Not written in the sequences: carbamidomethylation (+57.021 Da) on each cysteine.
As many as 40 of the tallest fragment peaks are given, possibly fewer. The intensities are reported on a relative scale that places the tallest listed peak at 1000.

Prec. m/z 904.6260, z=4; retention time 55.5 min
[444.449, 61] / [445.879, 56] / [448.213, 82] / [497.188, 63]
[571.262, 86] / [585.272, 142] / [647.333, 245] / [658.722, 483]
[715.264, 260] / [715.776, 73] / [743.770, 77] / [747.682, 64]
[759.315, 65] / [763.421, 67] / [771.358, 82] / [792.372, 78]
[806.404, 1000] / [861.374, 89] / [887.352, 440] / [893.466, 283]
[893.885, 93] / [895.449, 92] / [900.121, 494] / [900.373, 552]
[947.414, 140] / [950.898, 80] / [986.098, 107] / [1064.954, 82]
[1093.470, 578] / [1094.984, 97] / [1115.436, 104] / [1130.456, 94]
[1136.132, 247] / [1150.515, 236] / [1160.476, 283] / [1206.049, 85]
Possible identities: {"HAEYCDGCGEHIGLDQGQMAYEGQHWHASDR as its M+1 isotope": "90%"}
Elemental formula: C150H212N48O52S3 | Theoretical neutral mass: 3613.4582 Da | Intensity explained: 46% | Bond coverage: 9 of 30 | Protein: Prickle planar cell polarity protein 3 (PRICKLE3, O43900) | Organism: Homo sapiens
Peak labels:
1093.47: y19²⁺
900.37: precursor-NH3⁴⁺ iso1
900.12: precursor-NH3⁴⁺
658.72: b11²⁺
715.26: b12²⁺
1136.13: y29³⁺
585.27: y5
1115.44: b20²⁺
771.36: y6
1064.95: y18²⁺
448.21: y4
950.90: y16²⁺
743.77: b13²⁺

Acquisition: Species sampled: Homo sapiens. Sample details: strain: U2OS; treatment: hydroxyurea; time: 2 h; extract: His10-SUMO-2 conjugate purification (denaturing). For digestion, trypsin was used. Peptide fragmentation: HCD.